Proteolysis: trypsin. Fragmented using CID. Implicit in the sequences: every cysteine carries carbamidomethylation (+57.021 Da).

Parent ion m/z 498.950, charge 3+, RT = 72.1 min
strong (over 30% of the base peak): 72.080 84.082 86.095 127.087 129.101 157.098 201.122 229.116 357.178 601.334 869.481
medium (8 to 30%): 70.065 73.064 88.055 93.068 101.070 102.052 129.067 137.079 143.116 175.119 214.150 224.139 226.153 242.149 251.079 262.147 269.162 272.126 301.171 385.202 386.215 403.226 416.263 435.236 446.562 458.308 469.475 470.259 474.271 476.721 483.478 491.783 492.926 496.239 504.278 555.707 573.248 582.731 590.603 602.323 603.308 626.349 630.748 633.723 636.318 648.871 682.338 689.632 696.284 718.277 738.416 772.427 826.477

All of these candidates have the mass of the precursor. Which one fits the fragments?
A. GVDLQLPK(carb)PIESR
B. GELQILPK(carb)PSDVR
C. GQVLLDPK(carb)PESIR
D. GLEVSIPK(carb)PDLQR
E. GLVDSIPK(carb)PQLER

A, sequence GVDLQLPK(carb)PIESR.

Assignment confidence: 90%
Labelled peaks: 70.065 Imm-P, 72.080 Imm-V, 86.095 Imm-L/I, 101.070 Imm-Q, 129.101 a2+, 157.098 b2+, 175.119 y1+, 201.122 internal-DL-CO, 229.116 internal-DL, 242.149 internal-LQ, 262.147 y2+, 269.162 internal-PK(carb), 272.126 b3+, 301.171 y5++, 357.178 internal-DLQ, 385.202 b4+, 470.259 internal-DLQL, 491.783 y8++, 496.239 b5-NH3+, 504.278 y4+, 601.334 y5+, 626.349 b6+, 772.427 y6+, 869.481 y7+